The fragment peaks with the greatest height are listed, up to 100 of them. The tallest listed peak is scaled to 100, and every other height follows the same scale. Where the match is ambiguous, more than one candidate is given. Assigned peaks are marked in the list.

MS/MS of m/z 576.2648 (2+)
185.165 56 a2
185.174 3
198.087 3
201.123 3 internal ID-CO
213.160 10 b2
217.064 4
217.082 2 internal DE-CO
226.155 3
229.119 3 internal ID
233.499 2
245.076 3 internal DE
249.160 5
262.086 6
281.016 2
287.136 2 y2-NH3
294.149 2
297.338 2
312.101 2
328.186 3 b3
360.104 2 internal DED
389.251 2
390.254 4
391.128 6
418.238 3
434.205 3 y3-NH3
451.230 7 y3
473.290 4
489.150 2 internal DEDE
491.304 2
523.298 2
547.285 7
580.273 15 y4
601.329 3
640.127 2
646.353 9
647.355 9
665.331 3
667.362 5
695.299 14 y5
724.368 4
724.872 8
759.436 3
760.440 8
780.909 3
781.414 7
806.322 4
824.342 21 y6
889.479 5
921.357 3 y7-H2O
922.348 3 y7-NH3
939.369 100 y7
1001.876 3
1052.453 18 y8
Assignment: VIDEDEFER (prob. 99%)
PTMs: none; Chemical formula: C49H74N12O20; Calculated monoisotopic mass: 1150.5142 Da; Explained intensity: 66%; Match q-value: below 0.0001; Protein: DNA ligase (ligA, Q8KF74); Residues: 664-672; Species: Chlorobaculum tepidum; Observed mass: 1150.515 Da; Residues the ladder does not order: F7-R9
Further peaks fit a co-eluting peptide: M[+15.9949]NELVEAATR/2 at m/z 575.28, with b2 262.086, b3 391.128, y4 418.238, y5 547.285, y6 646.353, y7 759.436

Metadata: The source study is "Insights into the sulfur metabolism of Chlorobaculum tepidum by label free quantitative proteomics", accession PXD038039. Sampled organism(s): Chlorobaculum tepidum TLS. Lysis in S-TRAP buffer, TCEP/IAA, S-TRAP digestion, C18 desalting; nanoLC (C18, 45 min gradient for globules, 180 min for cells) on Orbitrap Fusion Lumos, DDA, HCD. Sample conditions: material: whole cell lysate; time: 40 hours post incubation. The protease used was trypsin. MS/MS fragmentation: HCD.